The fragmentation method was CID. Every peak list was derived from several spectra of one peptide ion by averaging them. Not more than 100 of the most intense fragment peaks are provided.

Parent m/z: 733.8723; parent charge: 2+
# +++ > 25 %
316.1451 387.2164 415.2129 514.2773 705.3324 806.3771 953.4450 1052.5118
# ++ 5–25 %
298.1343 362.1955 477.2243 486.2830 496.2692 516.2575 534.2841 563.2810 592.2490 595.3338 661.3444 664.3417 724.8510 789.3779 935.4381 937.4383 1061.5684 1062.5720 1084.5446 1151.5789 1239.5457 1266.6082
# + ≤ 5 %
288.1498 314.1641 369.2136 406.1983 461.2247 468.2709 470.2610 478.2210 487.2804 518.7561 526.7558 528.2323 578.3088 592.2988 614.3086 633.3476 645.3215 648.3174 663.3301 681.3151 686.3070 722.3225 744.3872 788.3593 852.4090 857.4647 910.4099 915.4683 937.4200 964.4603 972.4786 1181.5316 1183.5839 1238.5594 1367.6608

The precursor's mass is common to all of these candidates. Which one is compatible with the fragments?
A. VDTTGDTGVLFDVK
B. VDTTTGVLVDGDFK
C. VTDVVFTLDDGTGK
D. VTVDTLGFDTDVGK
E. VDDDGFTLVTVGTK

Choice C, VTDVVFTLDDGTGK. b and y ions matched to peaks: 3 for A, 3 for B, 15 for C, 6 for D and 1 for E.

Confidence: firm, 99%
Explained peaks:
ion	m/z
a3	288.1498
b3-18	298.1343
internal-DVV	314.1641
b3	316.1451
y4	362.1955
a4	387.2164
b4	415.2129
y5	477.2243
y5 13C	478.2210
a5	486.2830
a5 13C	487.2804
b5-18	496.2692
b5	514.2773
y10^2	526.7558
y6	592.2490
a6	633.3476
b6	661.3444
y7	705.3324
prec-18^2	724.8510
b7-18	744.3872
y8	806.3771
b8-18	857.4647
y9-18	935.4381
y9	953.4450
y10	1052.5118
y11	1151.5789
y12	1266.6082
y13	1367.6608